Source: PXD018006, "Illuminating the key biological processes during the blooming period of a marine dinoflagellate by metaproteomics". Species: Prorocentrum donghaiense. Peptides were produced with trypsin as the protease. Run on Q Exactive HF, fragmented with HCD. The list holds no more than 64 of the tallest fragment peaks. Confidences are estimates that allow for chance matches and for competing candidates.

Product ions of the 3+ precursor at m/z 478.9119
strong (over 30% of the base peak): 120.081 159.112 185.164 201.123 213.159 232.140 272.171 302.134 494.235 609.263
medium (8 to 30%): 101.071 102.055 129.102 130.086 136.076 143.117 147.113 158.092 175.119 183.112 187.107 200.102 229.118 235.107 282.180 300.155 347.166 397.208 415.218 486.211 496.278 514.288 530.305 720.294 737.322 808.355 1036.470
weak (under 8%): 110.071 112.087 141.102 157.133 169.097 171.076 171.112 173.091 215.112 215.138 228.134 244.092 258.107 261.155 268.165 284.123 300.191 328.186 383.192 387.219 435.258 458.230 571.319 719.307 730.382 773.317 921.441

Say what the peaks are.
y2+ 232.14
a2+ 185.16
immonium F 120.08
int. IS 201.12
y5+ 609.26
int. SVD 302.13
int. SV-CO 159.11
y4+ 494.24
b2+ 213.16
y1+ 175.12
y6+ 737.32
y6-NH3+ 720.29
y7+ 808.36
immonium Q 101.07
int. SV 187.11
b5+ 514.29
int. ISVD 415.22
y3+ 347.17
int. DI 229.12
y1-NH3+ 158.09
int. IS-H2O 183.11
b3-H2O+ 282.18
y9+ 1036.47
b5-H2O+ 496.28
int. DIA 300.16
int. AQ 200.10
y6-H2O+ 719.31
b3+ 300.19
int. VDI 328.19
int. SV-H2O 169.10
int. QD 244.09
y2-NH3+ 215.11
immonium R-NH3 112.09
int. SVD-H2O 284.12
y8+ 921.44

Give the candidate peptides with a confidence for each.
- VISVDIAQDFDGR [0.99]

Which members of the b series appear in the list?
b2, b3 and b5.

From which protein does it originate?
RRM domain-containing protein (PCOR1329_LOCUS35306, A0ABN9T443, Prorocentrum cordatum), residues 158 to 170.

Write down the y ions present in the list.
y1, y2, y3, y4, y5, y6, y7, y8 and y9.

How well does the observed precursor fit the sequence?
A theoretical m/z of 478.9123 puts the error at -0.8 ppm.